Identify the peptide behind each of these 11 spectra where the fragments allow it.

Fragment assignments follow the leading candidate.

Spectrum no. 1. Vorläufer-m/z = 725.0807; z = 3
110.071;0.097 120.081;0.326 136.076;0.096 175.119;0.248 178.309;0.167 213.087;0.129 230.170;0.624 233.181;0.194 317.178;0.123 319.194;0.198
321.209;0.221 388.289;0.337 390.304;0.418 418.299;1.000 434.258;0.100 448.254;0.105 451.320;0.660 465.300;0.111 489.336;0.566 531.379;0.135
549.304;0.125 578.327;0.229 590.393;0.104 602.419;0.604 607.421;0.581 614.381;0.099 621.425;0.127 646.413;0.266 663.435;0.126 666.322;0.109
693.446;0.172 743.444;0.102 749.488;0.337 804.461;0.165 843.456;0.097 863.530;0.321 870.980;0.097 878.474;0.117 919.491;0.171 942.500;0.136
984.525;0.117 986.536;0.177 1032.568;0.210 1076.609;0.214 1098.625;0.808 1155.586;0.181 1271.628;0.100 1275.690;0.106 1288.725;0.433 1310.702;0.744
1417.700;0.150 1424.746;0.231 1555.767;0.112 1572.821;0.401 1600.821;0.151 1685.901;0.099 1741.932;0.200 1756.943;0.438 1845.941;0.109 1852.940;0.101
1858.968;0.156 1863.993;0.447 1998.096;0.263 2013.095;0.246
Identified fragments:
| m/z | ion |
|---|---|
| 451.320 | y1 +K[TMTpro] |
| 607.421 | y2 +R |
| 1098.625 | y6 |
| 1310.702 | y8 +PD |
| 1424.746 | y9 +N |
| 878.474 | y12^2 +ALF |
| 418.299 | b1 +[TMTpro]-L |
| 489.336 | b2 +A |
| 602.419 | b3 +L |
| 749.488 | b4 +F |
| 863.530 | b5 +N |
| 590.393 | y2-NH3 |
| 448.254 | y4-NH3^2 |
| 390.304 | a1 |
| 213.087 | PD internal |
| 120.081 | imm F |
Best hit: [TMTpro]-LALFNPDVSW[Trp->Kynurenin]DRK[TMTpro] 0.85
Elemental formula: C87[13C]14H159N21[15N]4O27; Precursor error: +0.7 ppm; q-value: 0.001; Protein's organism: Mus musculus

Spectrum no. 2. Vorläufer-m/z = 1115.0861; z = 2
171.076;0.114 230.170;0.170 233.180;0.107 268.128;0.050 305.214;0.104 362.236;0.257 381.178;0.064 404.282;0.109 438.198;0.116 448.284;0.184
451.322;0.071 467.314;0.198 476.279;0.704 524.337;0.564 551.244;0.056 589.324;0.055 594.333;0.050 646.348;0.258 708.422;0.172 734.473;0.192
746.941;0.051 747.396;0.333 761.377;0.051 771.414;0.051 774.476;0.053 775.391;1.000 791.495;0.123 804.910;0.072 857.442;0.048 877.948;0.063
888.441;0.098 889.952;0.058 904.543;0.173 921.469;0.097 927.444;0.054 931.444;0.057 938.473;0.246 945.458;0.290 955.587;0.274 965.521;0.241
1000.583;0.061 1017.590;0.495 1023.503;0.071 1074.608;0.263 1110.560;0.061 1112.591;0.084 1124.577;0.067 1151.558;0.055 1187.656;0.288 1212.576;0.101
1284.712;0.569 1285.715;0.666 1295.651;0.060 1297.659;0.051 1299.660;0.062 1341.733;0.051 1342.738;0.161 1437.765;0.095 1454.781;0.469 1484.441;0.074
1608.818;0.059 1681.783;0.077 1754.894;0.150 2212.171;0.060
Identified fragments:
| m/z | ion |
|---|---|
| 451.322 | y1 +K[TMTpro] |
| 734.473 | y4 +P[Oxidation]IG |
| 791.495 | y5 +G |
| 904.543 | y6 +P[Oxidation] |
| 1017.590 | y7 +P[Oxidation] |
| 1074.608 | y8 +G |
| 1187.656 | y9 +P[Oxidation] |
| 594.333 | y9^2 |
| 1284.712 | y10 +P |
| 1341.733 | y11 +G |
| 1454.781 | y12 +P[Oxidation] |
| 362.236 | b1 +[TMTpro]-G |
| 476.279 | b2 +N |
| 589.324 | b3 +P[Oxidation] |
| 646.348 | b4 +G |
| 775.391 | b5 +E |
| 888.441 | b6 +P[Oxidation] |
| 945.458 | b7 +G |
| 1212.576 | b10 +PP[Oxidation]G |
| 1437.765 | y12-NH3 |
| 927.444 | b7-H2O |
| 448.284 | a2 |
| 747.396 | a5 |
| 171.076 | P[Oxidation]G internal |
| 268.128 | P[Oxidation]GP internal |
| 381.178 | P[Oxidation]GPP[Oxidation] internal |
| 438.198 | P[Oxidation]GPP[Oxidation]G internal |
| 551.244 | P[Oxidation]GPP[Oxidation]GP[Oxidation] internal |
| 305.214 | whole tag |
| 1285.715 | y10 13C |
Best hit: [TMTpro]-GNP[Oxidation]GEP[Oxidation]GPP[Oxidation]GP[Oxidation]P[Oxidation]GP[Oxidation]IGK[TMTpro] 0.75

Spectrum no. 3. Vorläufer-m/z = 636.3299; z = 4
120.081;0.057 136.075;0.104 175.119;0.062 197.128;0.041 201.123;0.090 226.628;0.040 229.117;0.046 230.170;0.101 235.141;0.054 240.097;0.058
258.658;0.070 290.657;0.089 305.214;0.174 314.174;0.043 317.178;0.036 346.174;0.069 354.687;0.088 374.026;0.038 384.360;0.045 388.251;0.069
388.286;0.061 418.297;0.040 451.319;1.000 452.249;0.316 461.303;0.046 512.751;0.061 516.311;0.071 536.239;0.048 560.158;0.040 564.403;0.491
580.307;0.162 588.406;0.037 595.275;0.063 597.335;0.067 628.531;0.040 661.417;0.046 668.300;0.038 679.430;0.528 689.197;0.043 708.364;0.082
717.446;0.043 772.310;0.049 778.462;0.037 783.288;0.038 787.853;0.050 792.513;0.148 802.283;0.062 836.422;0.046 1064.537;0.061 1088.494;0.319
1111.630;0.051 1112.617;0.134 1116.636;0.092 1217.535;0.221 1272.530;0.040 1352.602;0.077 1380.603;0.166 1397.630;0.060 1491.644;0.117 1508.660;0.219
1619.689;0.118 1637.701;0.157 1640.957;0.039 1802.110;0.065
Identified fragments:
| m/z | ion |
|---|---|
| 451.319 | y1 +K[TMTpro] |
| 564.403 | y2 +I |
| 679.430 | y3 +D |
| 792.513 | y4 +L |
| 452.249 | b1 +[TMTpro]-M[Oxidation] |
| 580.307 | b2 +Q |
| 708.364 | b3 +Q |
| 836.422 | b4 +Q |
| 1088.494 | b6 +LD[Cation:Al] |
| 1217.535 | b7 +E |
| 1380.603 | b8 +Y |
| 1508.660 | b9 +Q |
| 1637.701 | b10 +E |
| 661.417 | y3-H2O |
| 388.251 | y4-NH3^2 |
| 516.311 | b2-CH4SO |
| 1619.689 | b10-H2O |
| 1352.602 | a8 |
| 201.123 | LD-CO internal |
| 229.117 | LD internal |
| 560.158 | D[Cation:Al]EYQ internal |
| 136.075 | imm Y |
| 305.214 | whole tag |
Best hit: [TMTpro]-M[Oxidation]QQQLDEYQELLDIK[TMTpro], carrying an aluminium ion in place of three protons (+23.958 Da) at an undetermined site 0.90
Protein's organism: Mus musculus

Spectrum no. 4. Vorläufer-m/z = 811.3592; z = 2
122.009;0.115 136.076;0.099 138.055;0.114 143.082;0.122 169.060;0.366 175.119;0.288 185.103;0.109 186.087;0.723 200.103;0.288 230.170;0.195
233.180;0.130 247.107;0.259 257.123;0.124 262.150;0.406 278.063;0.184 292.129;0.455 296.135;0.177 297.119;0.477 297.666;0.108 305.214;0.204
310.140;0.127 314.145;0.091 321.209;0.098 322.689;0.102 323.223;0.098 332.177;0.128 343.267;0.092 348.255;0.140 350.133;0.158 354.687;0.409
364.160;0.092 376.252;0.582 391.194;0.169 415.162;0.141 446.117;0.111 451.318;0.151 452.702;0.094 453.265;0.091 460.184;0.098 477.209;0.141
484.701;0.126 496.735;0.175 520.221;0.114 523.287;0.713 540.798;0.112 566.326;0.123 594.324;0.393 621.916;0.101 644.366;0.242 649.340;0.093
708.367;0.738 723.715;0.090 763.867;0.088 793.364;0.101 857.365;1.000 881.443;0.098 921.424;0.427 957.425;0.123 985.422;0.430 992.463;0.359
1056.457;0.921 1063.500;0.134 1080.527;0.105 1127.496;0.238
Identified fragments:
| m/z | ion |
|---|---|
| 310.140 | y2 +QY |
| 376.252 | b1 +[+304.2071]-A |
| 523.287 | b2 +M[+15.9949] |
| 594.324 | b3 +A |
| 708.367 | b4 +N |
| 857.365 | b5 +C[+45.9877] |
| 985.422 | b6 +Q |
| 1056.457 | b7 +A |
| 1127.496 | b8 +A |
| 292.129 | y2-H2O |
| 350.133 | y3-NH3 |
| 477.209 | y4-H2O |
| 644.366 | b4-CH4SO |
| 793.364 | b5-CH4SO |
| 921.424 | b6-CH4SO |
| 992.463 | b7-CH4SO |
| 1063.500 | b8-CH4SO |
| 348.255 | a1 |
| 566.326 | a3 |
| 957.425 | a6 |
| 257.123 | AQG internal |
| 314.145 | QGQ internal |
| 136.076 | imm Y |
| 305.214 | whole tag |
Best hit: [+304.2071]-AM[+15.9949]ANC[+45.9877]QAAQGQY 0.90
Protein's organism: Mus musculus

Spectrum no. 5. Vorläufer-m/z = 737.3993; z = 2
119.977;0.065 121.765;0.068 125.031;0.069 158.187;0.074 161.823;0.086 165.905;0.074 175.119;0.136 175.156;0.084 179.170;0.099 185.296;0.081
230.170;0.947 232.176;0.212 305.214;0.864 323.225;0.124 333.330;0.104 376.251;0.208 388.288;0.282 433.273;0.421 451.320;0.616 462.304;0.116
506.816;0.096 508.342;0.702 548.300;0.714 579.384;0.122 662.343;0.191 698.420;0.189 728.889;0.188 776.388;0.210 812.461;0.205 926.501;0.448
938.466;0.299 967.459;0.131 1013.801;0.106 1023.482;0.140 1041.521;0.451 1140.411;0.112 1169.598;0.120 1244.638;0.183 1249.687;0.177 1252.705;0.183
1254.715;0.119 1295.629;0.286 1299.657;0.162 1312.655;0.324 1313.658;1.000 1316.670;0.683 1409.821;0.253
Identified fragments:
| m/z | ion |
|---|---|
| 451.320 | y1 +K[TMTpro] |
| 508.342 | y2 +G |
| 698.420 | y3 +W[Trp->Kynurenin] |
| 812.461 | y4 +N |
| 926.501 | y5 +N |
| 1041.521 | y6 +D |
| 433.273 | b1 +[TMTpro]-Q |
| 548.300 | b2 +D |
| 662.343 | b3 +N |
| 776.388 | b4 +N |
| 1023.482 | b6 +W[Trp->Kynurenin]G |
| 728.889 | precursor-NH3^2 |
| 305.214 | whole tag |
Best hit: [TMTpro]-QDNNW[Trp->Kynurenin]GK[TMTpro] 0.90
Elemental formula: C51[13C]14H102N14[15N]4O20; Precursor error: -1.9 ppm; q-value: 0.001; Protein's organism: Mus musculus

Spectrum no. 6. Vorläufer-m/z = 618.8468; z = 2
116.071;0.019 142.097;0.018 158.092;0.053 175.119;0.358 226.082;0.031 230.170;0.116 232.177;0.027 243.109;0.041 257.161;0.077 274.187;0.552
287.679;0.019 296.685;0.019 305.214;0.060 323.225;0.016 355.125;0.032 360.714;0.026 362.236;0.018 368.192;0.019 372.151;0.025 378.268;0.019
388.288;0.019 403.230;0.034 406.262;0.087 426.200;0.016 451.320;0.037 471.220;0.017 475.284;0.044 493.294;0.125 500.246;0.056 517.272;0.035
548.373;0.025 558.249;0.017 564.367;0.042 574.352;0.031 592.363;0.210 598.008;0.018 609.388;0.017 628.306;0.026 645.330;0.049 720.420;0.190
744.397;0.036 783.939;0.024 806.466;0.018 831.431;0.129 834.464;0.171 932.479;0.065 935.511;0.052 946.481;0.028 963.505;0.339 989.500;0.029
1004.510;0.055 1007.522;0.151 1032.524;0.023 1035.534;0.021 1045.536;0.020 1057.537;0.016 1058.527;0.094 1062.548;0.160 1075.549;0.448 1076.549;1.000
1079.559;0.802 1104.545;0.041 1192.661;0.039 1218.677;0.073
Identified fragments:
| m/z | ion |
|---|---|
| 175.119 | y1 +R |
| 274.187 | y2 +V |
| 403.230 | y3 +E |
| 517.272 | y4 +N |
| 645.330 | y5 +Q |
| 744.397 | y6 +V |
| 831.431 | y7 +S |
| 406.262 | b1 +[TMTpro]-T |
| 493.294 | b2 +S |
| 592.363 | b3 +V |
| 720.420 | b4 +Q |
| 834.464 | b5 +N |
| 963.505 | b6 +E |
| 158.092 | y1-NH3 |
| 257.161 | y2-NH3 |
| 500.246 | y4-NH3 |
| 628.306 | y5-NH3 |
| 475.284 | b2-H2O |
| 574.352 | b3-H2O |
| 946.481 | b6-NH3 |
| 378.268 | a1 |
| 564.367 | a3 |
| 806.466 | a5 |
| 935.511 | a6 |
| 243.109 | QN internal |
| 372.151 | QNE internal |
| 471.220 | VQNE internal |
| 305.214 | whole tag |
Best hit: [TMTpro]-TSVQNEVR 0.99
Elemental formula: C45[13C]7H90N14[15N]2O18; Precursor error: -0.3 ppm; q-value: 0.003; Protein's organism: Mus musculus

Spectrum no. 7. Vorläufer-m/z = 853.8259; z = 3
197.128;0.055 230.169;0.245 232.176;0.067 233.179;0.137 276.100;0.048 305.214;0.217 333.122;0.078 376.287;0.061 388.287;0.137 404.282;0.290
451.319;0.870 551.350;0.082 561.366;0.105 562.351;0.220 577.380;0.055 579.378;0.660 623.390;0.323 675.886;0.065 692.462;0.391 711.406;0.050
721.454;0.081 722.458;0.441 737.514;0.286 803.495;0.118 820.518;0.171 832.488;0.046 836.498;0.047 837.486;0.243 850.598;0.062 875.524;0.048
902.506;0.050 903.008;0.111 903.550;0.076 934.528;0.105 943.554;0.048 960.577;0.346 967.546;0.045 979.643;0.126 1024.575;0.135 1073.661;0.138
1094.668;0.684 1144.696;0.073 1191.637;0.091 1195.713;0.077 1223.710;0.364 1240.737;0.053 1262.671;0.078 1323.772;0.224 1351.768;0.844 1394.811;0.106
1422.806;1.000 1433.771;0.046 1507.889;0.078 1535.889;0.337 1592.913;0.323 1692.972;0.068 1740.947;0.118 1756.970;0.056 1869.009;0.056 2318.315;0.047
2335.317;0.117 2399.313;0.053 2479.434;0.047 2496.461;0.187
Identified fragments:
| m/z | ion |
|---|---|
| 451.319 | y1 +K[TMTpro] |
| 579.378 | y2 +Q |
| 692.462 | y3 +L |
| 820.518 | y4 +Q |
| 967.546 | y5 +M[Oxidation] |
| 1024.575 | y6 +G |
| 737.514 | b1 +[TMTpro]-K[TMTpro] |
| 850.598 | b2 +I |
| 979.643 | b3 +E |
| 1094.668 | b4 +D |
| 1223.710 | b5 +E |
| 1351.768 | b6 +Q |
| 1422.806 | b7 +A |
| 1535.889 | b8 +L |
| 1592.913 | b9 +G |
| 561.366 | y2-H2O |
| 562.351 | y2-NH3 |
| 803.495 | y4-NH3 |
| 960.577 | y6-CH4SO |
| 1073.661 | y7-CH4SO |
| 1144.696 | y8-CH4SO |
| 1195.713 | a5 |
| 1323.772 | a6 |
| 1394.811 | a7 |
| 1507.889 | a8 |
| 832.488 | precursor-CH4SO^3 |
| 276.100 | M[Oxidation]Q internal |
| 333.122 | GM[Oxidation]Q internal |
| 305.214 | whole tag |
Best hit: [TMTpro]-K[TMTpro]IEDEQALGM[Oxidation]QLQK[TMTpro] 0.99
Elemental formula: C93[13C]21H194N22[15N]6O34S; Precursor error: -0.0 ppm; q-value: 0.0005

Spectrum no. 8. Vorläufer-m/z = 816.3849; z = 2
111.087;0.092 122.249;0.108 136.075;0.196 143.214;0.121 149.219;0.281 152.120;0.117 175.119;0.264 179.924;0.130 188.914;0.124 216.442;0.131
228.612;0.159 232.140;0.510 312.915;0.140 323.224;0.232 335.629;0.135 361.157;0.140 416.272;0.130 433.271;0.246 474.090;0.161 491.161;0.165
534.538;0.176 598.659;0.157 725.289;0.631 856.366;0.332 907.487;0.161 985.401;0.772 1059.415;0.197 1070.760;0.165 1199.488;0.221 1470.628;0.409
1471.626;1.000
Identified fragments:
| m/z | ion |
|---|---|
| 175.119 | y1 +R |
| 232.140 | y2 +G |
| 856.366 | y6 |
| 985.401 | y7 +E |
| 1199.488 | y9 +VD |
| 433.271 | b1 +[TMTpro]-Q |
| 725.289 | y5-NH3 |
| 136.075 | imm Y |
Best hit: [TMTpro]-QVDENW[Dioxidation]YEGR 0.85
Elemental formula: C64[13C]7H103N17[15N]2O25; Precursor error: +0.3 ppm; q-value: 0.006; Protein's organism: Mus musculus

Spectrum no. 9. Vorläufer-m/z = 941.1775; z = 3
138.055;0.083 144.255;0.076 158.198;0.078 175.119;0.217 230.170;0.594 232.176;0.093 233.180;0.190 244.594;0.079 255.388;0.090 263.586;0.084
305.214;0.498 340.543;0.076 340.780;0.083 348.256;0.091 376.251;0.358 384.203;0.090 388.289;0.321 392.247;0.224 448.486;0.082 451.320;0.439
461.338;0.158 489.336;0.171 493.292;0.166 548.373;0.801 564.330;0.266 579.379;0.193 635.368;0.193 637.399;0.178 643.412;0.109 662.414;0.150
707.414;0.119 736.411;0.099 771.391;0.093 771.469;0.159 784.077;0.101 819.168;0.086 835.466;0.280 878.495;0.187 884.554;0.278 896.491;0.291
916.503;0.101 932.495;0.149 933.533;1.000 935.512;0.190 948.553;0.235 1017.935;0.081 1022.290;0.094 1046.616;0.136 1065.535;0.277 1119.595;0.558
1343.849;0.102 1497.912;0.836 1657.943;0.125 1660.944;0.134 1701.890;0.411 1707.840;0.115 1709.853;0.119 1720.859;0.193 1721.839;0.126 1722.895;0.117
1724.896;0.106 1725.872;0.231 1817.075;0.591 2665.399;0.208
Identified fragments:
| m/z | ion |
|---|---|
| 451.320 | y1 +K[TMTpro] |
| 548.373 | y2 +P |
| 662.414 | y3 +N |
| 878.495 | y5 +SE |
| 935.512 | y6 +G |
| 1119.595 | y8 +PS |
| 392.247 | b1 +[TMTpro]-S |
| 493.292 | b2 +T |
| 564.330 | b3 +A |
| 635.368 | b4 +A |
| 736.411 | b5 +T |
| 1065.535 | b8 +DVN[Deamidated] |
| 932.495 | b7-H2O |
| 637.399 | GFK[TMTpro] internal |
| 305.214 | whole tag |
Best hit: [TMTpro]-STAATDVN[Deamidated]GFK[TMTpro]PSGSENPK[TMTpro] selected as M+1 0.90
Elemental formula: C104[13C]21H201N25[15N]6O41; Protein's organism: Mus musculus

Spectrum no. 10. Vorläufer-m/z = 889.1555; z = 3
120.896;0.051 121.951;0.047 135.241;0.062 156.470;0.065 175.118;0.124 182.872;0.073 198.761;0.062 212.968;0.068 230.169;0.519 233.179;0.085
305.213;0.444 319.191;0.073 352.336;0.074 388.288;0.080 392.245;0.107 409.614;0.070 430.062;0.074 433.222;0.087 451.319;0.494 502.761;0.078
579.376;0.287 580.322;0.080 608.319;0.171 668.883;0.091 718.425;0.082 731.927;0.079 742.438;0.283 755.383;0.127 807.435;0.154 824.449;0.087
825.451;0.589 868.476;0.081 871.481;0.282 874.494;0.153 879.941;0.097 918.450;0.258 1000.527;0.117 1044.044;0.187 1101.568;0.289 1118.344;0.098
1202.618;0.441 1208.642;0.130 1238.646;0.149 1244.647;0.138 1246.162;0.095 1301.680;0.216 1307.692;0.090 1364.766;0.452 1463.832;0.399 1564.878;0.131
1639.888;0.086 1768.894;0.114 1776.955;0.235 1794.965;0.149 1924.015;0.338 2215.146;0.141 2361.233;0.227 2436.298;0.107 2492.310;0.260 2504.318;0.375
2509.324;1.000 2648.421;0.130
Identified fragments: none
Best hit: none found

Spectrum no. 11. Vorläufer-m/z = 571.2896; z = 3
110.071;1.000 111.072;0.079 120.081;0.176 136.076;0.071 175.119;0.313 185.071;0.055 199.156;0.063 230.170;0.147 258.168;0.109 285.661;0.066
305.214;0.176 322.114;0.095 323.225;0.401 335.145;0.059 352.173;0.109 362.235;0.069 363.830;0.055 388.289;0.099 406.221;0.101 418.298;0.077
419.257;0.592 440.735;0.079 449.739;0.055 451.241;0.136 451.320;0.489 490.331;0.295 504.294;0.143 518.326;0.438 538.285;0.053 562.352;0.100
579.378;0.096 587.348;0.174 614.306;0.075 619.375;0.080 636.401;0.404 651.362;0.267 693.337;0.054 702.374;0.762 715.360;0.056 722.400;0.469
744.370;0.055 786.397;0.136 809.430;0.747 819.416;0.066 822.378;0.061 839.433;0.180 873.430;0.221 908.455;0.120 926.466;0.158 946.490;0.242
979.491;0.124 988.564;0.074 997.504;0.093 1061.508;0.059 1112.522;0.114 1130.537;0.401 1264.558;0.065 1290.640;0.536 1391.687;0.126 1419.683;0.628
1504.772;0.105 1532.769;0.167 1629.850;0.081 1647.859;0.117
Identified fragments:
| m/z | ion |
|---|---|
| 175.119 | y1 +R |
| 715.360 | y5 |
| 786.397 | y6 +A |
| 873.430 | y7 +S |
| 362.235 | b1 +[TMTpro]-G |
| 419.257 | b2 +G |
| 518.326 | b3 +V |
| 587.348 | b4 +S[Dehydrated] |
| 702.374 | b5 +D |
| 839.433 | b6 +H |
| 926.466 | b7 +S |
| 997.504 | b8 +A |
| 504.294 | y4-CH4SO |
| 651.362 | y5-CH4SO |
| 722.400 | y6-CH4SO |
| 809.430 | y7-CH4SO |
| 946.490 | y8-CH4SO |
| 1130.537 | y10-CH4SO |
| 908.455 | b7-H2O |
| 979.491 | b8-H2O |
| 490.331 | a3 |
| 322.114 | S[Dehydrated]DH internal |
| 110.071 | imm H |
| 120.081 | imm F |
| 305.214 | whole tag |
Best hit: [TMTpro]-GGVS[Dehydrated]DHSAFM[Oxidation]FVR 0.45; [TMTpro]-GGVSD[Dehydrated]HSAFM[Oxidation]FVR 0.40
Positional isomers that this scan does not fully resolve.
Protein's organism: Mus musculus

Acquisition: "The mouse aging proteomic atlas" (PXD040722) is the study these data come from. Organism of origin: Mus musculus. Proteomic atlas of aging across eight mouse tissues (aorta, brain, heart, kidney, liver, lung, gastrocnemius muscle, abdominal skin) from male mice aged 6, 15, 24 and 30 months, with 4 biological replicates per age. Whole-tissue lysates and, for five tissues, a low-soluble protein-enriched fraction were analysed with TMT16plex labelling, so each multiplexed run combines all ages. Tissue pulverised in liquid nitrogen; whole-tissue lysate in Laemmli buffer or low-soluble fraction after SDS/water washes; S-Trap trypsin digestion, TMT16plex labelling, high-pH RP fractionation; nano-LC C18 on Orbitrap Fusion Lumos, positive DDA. The digest was prepared with trypsin. Spectrometer: Orbitrap Fusion Lumos.